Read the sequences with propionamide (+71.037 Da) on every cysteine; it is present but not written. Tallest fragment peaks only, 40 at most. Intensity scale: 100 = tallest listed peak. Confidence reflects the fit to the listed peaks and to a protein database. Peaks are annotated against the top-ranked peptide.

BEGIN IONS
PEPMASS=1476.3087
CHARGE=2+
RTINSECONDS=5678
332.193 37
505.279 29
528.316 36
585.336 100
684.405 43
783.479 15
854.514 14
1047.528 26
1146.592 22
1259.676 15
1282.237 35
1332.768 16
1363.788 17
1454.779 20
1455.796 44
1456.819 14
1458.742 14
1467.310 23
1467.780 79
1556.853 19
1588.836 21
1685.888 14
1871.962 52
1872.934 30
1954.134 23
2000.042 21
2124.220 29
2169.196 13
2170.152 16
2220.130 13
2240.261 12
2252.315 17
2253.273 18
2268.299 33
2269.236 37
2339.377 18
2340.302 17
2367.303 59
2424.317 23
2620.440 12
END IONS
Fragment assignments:
332.193 y4
528.316 y6
585.336 y7
684.405 y8
783.479 y9
854.514 y10
1282.237 y26²⁺
1332.768 y27²⁺
1363.788 y15
1467.310 parent-H2O²⁺
1588.836 b15
1685.888 b16
1871.962 b18
1954.134 y20
2124.220 y22
2367.303 b23
2424.317 b24
2620.440 b26
Shortlist:
* ASETPTLQGLSFTVRPGELLAVVGPVGAGK: fairly high
Modifications: none
Molecular formula: C132H219N35O41
Calculated monoisotopic mass: 2950.6128 Da
Precursor error: -3.4 ppm
Matched intensity: 52%
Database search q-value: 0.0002
From protein: ATP-binding cassette sub-family C member 4 (ABCC4, O15439)
Location: 422-451
Species: Homo sapiens
Precursor neutral mass: 2950.603 Da

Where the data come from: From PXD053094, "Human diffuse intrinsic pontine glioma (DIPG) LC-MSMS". Sample species: Homo sapiens. Conditions of this sample: material: anti-Flag immunoprecipitate from whole-cell lysate; extract: Flag affinity pull-down, SDS-PAGE gel bands. The peptides result from digestion with trypsin. Acquired on Q Exactive HF with HCD.